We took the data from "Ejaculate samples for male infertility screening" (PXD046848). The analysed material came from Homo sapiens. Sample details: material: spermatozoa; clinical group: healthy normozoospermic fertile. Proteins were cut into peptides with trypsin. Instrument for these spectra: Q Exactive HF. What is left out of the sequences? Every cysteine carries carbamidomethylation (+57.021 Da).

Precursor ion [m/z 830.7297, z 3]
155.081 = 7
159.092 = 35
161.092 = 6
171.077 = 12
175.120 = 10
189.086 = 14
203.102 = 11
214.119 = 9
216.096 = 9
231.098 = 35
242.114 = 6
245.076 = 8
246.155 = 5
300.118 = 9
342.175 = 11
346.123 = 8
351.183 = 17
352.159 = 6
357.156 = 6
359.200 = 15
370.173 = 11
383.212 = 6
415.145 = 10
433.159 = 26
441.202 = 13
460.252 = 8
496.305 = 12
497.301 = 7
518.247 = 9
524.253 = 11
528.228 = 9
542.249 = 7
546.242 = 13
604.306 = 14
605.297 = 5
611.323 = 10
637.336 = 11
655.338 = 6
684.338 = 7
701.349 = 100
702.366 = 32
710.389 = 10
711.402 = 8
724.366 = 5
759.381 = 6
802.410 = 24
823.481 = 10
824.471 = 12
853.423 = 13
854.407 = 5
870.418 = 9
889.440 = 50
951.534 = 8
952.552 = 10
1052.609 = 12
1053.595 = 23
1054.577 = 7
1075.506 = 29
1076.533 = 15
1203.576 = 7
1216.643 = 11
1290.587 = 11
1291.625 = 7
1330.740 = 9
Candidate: STEDLPGSQATLSQWSTPGSTPSR, confident, 99%
Mods: none
Calculated monoisotopic mass: 2489.1670 Da
Intensity explained: 63%
Backbone bonds with an ion: 13 of 23
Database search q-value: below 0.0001
From protein: Protein MENT (MENT, Q9BUN1)
Measured neutral mass: 2489.167 Da
Order not fixed by the main ion series: S1-T2, E3-D4, P6-L12, G19-S20, P22-S23
Fragment matches:
internal-PG	155.08
imm(W)	159.09
a2	161.09
b2-18	171.08
y1	175.12
b2	189.09
internal-TE-28	203.10
internal-SQ	216.10
internal-TE	231.10
internal-PGS	242.11
internal-ED	245.08
b3-18	300.12
y3-17	342.18
internal-TED	346.12
y7^2+	351.18
y3	359.20
internal-PGSQ	370.17
b4-18	415.15
b4	433.16
y4	460.25
a5	518.25
b5-18	528.23
b5	546.24
y6	604.31
y7-17	684.34
y7	701.35
y8	802.41
y9	889.44
y10	1075.51
y11	1203.58
y12	1290.59